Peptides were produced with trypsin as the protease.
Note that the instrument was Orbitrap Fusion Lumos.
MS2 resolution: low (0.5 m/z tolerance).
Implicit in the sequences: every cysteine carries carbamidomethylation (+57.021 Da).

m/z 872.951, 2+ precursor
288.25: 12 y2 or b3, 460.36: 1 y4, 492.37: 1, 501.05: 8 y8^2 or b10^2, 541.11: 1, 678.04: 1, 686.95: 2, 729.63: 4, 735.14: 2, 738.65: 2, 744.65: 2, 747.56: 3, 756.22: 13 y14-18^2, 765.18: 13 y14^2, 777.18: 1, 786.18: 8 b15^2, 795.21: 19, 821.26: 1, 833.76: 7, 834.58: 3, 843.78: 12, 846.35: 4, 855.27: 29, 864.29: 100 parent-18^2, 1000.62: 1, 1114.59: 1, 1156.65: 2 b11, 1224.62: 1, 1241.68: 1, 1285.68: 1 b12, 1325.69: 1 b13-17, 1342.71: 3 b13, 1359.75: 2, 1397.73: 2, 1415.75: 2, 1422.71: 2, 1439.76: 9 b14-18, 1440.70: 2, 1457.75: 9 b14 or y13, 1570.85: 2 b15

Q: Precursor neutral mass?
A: Take the m/z, subtract 1.00728, multiply what remains by 2, and you get 1743.887 Da.

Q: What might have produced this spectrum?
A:
#1 TDAASLADRVREGDLR (99%)